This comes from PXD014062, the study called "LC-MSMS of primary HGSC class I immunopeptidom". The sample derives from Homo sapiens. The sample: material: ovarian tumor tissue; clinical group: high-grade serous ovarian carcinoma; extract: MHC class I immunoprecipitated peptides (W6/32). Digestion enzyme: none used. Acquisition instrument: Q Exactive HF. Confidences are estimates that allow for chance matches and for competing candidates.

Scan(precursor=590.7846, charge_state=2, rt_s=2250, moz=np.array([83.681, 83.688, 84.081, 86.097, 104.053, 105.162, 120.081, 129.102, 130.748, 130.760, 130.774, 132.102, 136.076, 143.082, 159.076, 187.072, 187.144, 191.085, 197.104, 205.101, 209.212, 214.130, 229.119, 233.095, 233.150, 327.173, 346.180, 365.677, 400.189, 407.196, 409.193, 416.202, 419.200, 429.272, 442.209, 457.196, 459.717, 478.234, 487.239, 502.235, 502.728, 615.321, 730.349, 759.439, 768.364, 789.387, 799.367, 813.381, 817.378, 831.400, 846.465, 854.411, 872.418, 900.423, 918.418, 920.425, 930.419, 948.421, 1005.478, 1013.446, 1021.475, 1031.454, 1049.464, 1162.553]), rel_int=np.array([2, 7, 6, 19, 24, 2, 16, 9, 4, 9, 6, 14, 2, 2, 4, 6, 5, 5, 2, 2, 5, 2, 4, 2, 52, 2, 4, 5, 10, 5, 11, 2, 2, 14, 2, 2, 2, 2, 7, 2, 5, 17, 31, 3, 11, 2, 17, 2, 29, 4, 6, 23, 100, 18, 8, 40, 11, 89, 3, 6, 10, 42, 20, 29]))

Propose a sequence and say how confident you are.
* GRKGTDDSMTL (99%)

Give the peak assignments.
132.102: y1; 233.150: y2; 214.130: b2; 615.321: b6; 730.349: b7; 365.677: b7++; 817.378: b8; 409.193: b8++; 948.421: b9; 1049.464: b10; 346.180: y3-H2O; 197.104: b2-NH3; 799.367: b8-H2O; 400.189: b8-H2O++; 930.419: b9-H2O; 1031.454: b10-H2O; 789.387: a8; 920.425: a9; 1021.475: a10; 159.076: internal GT; 205.101: internal MT-CO; 233.095: internal MT; 84.081: Imm-K-NH3; 86.097: Imm-L/I; 104.053: Imm-M